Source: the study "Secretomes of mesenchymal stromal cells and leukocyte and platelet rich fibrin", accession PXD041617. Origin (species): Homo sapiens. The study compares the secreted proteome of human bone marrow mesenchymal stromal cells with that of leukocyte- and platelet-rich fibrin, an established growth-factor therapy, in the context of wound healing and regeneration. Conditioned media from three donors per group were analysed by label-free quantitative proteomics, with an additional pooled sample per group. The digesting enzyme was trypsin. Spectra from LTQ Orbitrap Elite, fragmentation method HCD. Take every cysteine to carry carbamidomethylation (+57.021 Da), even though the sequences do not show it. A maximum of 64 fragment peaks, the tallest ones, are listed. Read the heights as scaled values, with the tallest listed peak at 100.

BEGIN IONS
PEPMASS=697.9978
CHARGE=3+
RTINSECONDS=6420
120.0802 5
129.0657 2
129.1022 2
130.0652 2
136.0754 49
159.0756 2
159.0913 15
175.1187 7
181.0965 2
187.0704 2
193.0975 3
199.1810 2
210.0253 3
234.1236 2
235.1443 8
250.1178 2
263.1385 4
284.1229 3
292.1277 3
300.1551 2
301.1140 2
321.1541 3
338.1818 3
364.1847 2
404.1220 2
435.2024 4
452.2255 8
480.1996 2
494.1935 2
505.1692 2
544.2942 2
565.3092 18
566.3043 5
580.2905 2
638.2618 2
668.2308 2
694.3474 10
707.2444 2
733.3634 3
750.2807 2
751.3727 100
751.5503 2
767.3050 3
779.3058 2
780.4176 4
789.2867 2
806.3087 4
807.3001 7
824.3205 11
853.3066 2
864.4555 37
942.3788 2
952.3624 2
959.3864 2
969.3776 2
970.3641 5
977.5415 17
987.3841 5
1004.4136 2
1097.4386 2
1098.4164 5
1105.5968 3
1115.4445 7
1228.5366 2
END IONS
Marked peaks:
- 175.1187: y1 +R
- 338.1818: y2 +Y
- 452.2255: y3 +N
- 565.3092: y4 +I
- 694.3474: y5 +E
- 751.3727: y6 +G
- 864.4555: y7 +L
- 977.5415: y8 +L
- 1105.5968: y9 +Q
- 263.1385: b2 +VY
- 364.1847: b3 +T
- 638.2618: b5 +CN
- 767.3050: b6 +E
- 824.3205: b7 +G
- 987.3841: b8 +Y
- 1115.4445: b9 +Q
- 1228.5366: b10 +L
- 321.1541: y2-NH3
- 435.2024: y3-NH3
- 733.3634: y6-H2O
- 544.2942: y9-H2O++
- 750.2807: b6-NH3
- 806.3087: b7-H2O
- 807.3001: b7-NH3
- 969.3776: b8-H2O
- 970.3641: b8-NH3
- 1097.4386: b9-H2O
- 1098.4164: b9-NH3
- 235.1443: a2
- 959.3864: a8
- 159.0756: internal-EG-CO
- 187.0704: internal-EG
- 292.1277: internal-YQ
- 300.1551: internal-LGE
- 301.1140: internal-NEG
- 404.1220: internal-CNE
- 505.1692: internal-TCNE
- 136.0754: imm. Y
Match: VYTCNEGYQLLGEINYR, very strong, 99%
PTMs: only the fixed ones; Elemental formula: C92H138N24O30S; Theoretical neutral mass: 2090.9731 Da; Precursor error: -0.7 ppm; Bond coverage: 14 of 16; Neutral mass: 2090.972 Da; Specificity: one end was not made by the enzyme